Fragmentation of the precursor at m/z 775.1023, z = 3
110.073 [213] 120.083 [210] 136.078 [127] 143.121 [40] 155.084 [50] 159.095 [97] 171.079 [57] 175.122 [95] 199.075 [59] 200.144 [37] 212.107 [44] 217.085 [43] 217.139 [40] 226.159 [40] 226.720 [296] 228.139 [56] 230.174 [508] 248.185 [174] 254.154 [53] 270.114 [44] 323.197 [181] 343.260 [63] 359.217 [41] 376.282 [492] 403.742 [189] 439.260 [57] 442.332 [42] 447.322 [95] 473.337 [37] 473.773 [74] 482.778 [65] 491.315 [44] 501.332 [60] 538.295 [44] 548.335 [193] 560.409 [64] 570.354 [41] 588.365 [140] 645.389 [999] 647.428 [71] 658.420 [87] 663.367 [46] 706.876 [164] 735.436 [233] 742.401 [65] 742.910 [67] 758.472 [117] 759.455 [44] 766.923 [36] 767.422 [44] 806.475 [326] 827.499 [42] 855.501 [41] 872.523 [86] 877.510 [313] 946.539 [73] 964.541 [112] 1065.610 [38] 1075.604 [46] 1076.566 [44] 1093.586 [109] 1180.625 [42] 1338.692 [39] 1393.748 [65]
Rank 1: (tmt)-GLTSFAASESTGLNLPGDK(tmt) (near certain)
Precursor error: +16.2 ppm | Intensity explained: 63% | Cleavages seen: 15 of 18 | Observed mass: 2322.285 Da | Order not shown by the fragments: G1-T3, T11-G12
Fragment ions:
- y1 +K(tmt), 376.28
- y2 +D, 491.32
- y3 +G, 548.34
- y4 +P, 645.39
- y4^2, 323.20
- y5 +L, 758.47
- y6 +N, 872.52
- b3 +(tmt)-GLT, 501.33
- b4 +S, 588.37
- b5 +F, 735.44
- b6 +A, 806.48
- b7 +A, 877.51
- b8 +S, 964.54
- b9 +E, 1093.59
- b10 +S, 1180.63
- b12 +TG, 1338.69
- y6-NH3, 855.50
- b4-H2O, 570.35
- b8-H2O, 946.54
- a3, 473.34
- a9, 1065.61
- int(PG), 155.08
- int(SE-H2O), 199.08
- int(LN-CO), 200.14
- int(SE), 217.09
- int(LN), 228.14
- int(PGD), 270.11
- imm(F), 120.08
- tag ion, 230.17

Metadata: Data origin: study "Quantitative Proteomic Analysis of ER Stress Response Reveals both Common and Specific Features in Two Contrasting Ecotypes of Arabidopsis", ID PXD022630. Sample origin: Arabidopsis thaliana. Experimental condition: material: whole seedlings. The peptides come from proteins digested with trypsin. Fragmentation: HCD; instrument: Q Exactive.